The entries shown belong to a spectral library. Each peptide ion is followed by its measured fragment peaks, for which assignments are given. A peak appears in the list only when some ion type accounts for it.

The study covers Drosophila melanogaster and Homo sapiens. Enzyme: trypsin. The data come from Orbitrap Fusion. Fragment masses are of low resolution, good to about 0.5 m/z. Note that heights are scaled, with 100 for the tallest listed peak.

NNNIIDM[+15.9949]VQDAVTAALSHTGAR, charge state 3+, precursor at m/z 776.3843
-----
175.1/12.11 = y1
229.1/100.00 = b2
326.1/35.25 = b3-NH3
343.1/85.80 = b3
404.1/13.11 = y4
428.1/17.72 = a4
439.2/17.46 = b4-NH3
456.2/44.90 = b4
492.9/14.41 = y10++
541.2/26.92 = y5
569.2/12.42 = b5
628.2/39.06 = y6
629.3/20.14 = y6 M+1
699.5/21.04 = y14++
741.3/25.92 = y7
742.4/12.45 = y7 M+1
749.0/27.10 = y15++
812.4/35.49 = y8
813.4/19.25 = y8 M+1
822.4/18.78 = y16++
880.0/77.57 = y17++
883.4/36.57 = y9
884.4/25.31 = y9 M+1
936.3/37.47 = y18++
984.4/81.49 = y10
985.4/34.25 = y10 M+1
1083.5/26.35 = y11
1084.5/15.65 = y11 M+1
1154.5/15.37 = y12
-----
Probability correct: 0.99

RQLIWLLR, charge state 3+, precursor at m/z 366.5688
-----
129.1/7.03 = a1
157.1/12.16 = y1-H2O
159.1/73.54 = imm. W
175.1/57.37 = y1
257.2/11.88 = a2
268.1/8.46 = b2-NH3
271.1/22.07 = y2-NH3
285.2/95.41 = b2
288.2/40.45 = y2
349.3/7.55 = b5++
370.2/100.00 = a3
381.2/5.20 = b3-NH3
384.2/8.03 = y3-NH3
398.2/99.37 = b3
399.2/17.04 = b3 M+1
401.3/62.89 = y3
402.2/12.65 = y3 M+1
511.2/39.87 = b4
512.2/7.84 = b4 M+1
587.3/98.39 = y4
588.2/30.22 = y4 M+1
-----
Probability correct: 0.99

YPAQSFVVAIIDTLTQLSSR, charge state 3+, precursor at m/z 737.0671
-----
262.1/23.36 = y2
349.1/32.37 = y3
446.8/14.14 = b8++
460.2/5.55 = b4
462.2/30.93 = y4
463.2/5.85 = y4 M+1
482.3/39.01 = b9++
539.2/9.01 = b10++
558.4/5.94 = y10-H2O++
590.2/26.88 = y5
591.2/8.79 = y5 M+1
595.4/10.24 = b11++
691.2/100.00 = y6
692.2/30.22 = y6 M+1
694.2/12.02 = b6
703.4/5.90 = b13++
765.3/5.15 = a7
793.3/23.19 = b7
794.3/10.15 = b7 M+1
804.4/23.38 = y7
805.3/14.42 = y7 M+1
892.3/25.59 = b8
893.4/17.22 = b8 M+1
905.3/29.27 = y8
906.3/15.94 = y8 M+1
963.4/51.12 = b9
964.4/32.62 = b9 M+1
1002.4/15.61 = y9-H2O
1020.4/58.50 = y9
1021.4/25.85 = y9 M+1
1076.4/29.20 = b10
1077.5/19.91 = b10 M+1
1115.4/7.72 = y10-H2O
1133.4/21.61 = y10
1134.4/13.31 = y10 M+1
-----
Probability correct: 0.99